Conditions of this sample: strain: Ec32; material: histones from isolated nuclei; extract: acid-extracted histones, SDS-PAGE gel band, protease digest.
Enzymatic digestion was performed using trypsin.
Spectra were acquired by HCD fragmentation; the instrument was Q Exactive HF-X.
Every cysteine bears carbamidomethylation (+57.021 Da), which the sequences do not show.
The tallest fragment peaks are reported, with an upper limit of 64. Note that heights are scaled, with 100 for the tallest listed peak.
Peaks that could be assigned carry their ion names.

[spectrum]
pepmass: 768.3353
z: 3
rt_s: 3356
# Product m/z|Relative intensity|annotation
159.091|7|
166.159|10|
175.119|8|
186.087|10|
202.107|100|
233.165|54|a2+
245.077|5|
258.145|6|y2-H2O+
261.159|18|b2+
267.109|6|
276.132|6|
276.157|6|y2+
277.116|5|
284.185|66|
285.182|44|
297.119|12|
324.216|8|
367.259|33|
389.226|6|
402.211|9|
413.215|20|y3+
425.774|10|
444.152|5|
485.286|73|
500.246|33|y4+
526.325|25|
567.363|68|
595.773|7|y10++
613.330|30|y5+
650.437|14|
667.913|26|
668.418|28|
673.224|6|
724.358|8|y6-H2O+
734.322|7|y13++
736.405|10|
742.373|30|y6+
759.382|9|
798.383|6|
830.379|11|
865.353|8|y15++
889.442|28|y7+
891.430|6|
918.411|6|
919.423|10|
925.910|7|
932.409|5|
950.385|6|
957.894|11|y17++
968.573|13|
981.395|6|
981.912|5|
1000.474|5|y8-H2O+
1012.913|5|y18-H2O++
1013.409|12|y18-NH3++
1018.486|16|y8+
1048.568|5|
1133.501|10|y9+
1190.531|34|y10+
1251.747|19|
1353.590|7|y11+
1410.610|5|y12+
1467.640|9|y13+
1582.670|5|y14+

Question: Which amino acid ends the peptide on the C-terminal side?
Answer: Lysine, symbol K.

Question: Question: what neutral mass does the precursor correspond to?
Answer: Applying (m/z − 1.00728) × 3 yields 2301.984 Da.

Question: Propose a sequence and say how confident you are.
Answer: LFQGQM(ox)N(deam)GGYGDEFELSHEK (confidence 0.99)

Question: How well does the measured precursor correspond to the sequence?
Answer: The computed m/z is 768.3356; the error is therefore -0.3 ppm.